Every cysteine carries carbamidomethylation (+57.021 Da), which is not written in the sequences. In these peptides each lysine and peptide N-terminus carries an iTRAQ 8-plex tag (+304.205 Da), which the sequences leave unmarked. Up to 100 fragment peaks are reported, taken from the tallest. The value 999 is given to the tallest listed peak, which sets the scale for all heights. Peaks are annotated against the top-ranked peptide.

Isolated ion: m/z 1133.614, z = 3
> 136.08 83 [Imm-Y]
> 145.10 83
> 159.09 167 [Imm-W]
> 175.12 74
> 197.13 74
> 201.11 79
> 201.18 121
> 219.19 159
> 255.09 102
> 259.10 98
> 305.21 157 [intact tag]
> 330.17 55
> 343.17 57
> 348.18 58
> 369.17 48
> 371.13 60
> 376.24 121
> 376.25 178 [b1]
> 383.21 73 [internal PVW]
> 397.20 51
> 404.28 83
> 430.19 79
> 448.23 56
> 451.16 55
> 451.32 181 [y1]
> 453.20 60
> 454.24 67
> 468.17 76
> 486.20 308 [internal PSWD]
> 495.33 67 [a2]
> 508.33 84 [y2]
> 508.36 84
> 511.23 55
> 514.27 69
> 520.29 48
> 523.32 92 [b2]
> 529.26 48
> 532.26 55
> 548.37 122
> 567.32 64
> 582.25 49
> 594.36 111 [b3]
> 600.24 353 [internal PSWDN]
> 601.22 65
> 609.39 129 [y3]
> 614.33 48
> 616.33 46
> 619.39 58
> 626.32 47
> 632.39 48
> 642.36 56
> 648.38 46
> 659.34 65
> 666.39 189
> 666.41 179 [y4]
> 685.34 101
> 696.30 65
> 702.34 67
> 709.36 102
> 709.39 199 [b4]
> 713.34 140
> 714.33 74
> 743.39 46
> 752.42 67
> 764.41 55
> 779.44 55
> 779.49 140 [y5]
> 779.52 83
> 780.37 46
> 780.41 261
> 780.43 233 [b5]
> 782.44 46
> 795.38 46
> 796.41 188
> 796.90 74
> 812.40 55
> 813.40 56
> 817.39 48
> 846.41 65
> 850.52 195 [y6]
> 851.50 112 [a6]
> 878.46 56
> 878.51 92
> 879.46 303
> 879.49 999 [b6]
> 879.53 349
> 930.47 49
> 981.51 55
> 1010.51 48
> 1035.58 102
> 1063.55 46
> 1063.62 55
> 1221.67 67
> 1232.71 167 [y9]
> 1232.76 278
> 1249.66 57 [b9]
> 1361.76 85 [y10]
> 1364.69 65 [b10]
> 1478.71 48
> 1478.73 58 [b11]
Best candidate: AFADAVPSWDNIVIAYEPVWAIGTGK
Confidence in the match: 99%
PTMs: only the fixed ones
Molecular formula: C146[13C]14H240N36[15N]2O43
Protein match: Triosephosphate isomerase (Ahy_A06g028368, A0A445CR15)
Protein positions: 211-236
Species: Arachis hypogaea
Residues the ladder does not order: P7-W9, I12-Y16, P18-W20

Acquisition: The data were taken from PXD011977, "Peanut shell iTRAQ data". This sample is of Arachis hypogaea origin. Recorded for this sample: run type: fraction series; material: shell; extract: high-pH reversed-phase peptide fraction; itraq channels: mixed treatment conditions. Protease used: trypsin. Recorded on TripleTOF 5600.